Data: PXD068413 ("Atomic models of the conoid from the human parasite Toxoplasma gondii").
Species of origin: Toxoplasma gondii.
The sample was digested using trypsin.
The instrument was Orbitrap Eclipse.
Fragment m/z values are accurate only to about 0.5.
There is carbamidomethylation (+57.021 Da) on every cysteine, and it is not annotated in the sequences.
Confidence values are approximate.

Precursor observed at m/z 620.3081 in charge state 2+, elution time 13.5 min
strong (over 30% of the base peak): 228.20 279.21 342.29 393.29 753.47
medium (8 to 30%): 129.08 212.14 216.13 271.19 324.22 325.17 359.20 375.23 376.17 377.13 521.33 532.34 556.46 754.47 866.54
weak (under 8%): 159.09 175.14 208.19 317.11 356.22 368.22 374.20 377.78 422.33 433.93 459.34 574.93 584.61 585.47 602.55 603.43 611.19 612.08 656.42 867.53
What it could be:
1) ASSQLPSAHADR [90%]
Modifications: none
Formula: C50H82N18O19
Calculated mass: 1238.6004 Da
Precursor error: +1.0 ppm
Backbone bonds with an ion: 5 of 11
Source protein: Replication factor C, subunit 5, putative (TGME49_213000, S8FBY4)
Position in protein: 21-32
Species: Toxoplasma gondii
Stretches of unproven order: A1-S2, S3-Q4, S7-D11
Assigned peaks: 159.09 b2+; 175.14 y1+; 228.20 b3-H2O+; 356.22 b4-H2O+; 374.20 b4+; 433.93 y8++; 459.34 a5+; 532.34 y10-H2O++; 656.42 y6+; 753.47 y7+; 754.47 y7+ 13C; 866.54 y8+; 867.53 y8+ 13C